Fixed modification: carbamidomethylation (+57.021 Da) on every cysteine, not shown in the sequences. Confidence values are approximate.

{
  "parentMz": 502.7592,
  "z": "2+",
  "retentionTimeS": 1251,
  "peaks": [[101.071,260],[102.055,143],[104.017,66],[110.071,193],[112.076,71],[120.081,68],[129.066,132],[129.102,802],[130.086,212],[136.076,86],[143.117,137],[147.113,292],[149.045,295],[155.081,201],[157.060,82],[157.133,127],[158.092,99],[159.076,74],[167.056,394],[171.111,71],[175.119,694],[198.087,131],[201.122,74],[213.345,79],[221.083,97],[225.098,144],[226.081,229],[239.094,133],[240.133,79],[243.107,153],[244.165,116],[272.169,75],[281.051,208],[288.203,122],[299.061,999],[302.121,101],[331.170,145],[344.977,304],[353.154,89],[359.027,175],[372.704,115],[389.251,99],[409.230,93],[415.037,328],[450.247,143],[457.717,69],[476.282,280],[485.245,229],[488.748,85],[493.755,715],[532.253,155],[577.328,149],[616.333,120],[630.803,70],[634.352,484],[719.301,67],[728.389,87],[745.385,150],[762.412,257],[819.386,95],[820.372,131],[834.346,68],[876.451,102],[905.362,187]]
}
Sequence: QNQGTSTLR (99%)
Formula: C39H69N15O16; Calculated mass: 1003.5047 Da; Precursor mass error: -0.8 ppm; Explained intensity: 35%; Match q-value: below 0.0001; Protein match: GTPase IMAP family member 8 (Gimap8, Q75N62); Order taken from the database: none
Explained peaks:
101.071: a1
158.092: y1-NH3
175.119: y1
225.098: b2-H2O
226.081: b2-NH3
243.107: b2
288.203: y2
353.154: b3-H2O
372.704: y7-H2O^2+
389.251: y3
476.282: y4
493.755: prec-H2O^2+
577.328: y5
616.333: y6-H2O
634.352: y6
745.385: y7-NH3
762.412: y7
876.451: y8

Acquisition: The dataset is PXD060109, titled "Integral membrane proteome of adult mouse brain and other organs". The sample originates from Mus musculus. Recorded for this sample: genotype: wild type; material: lung; extract: integral membrane fraction (carbonate-extracted); time: adult. Proteolysis: trypsin.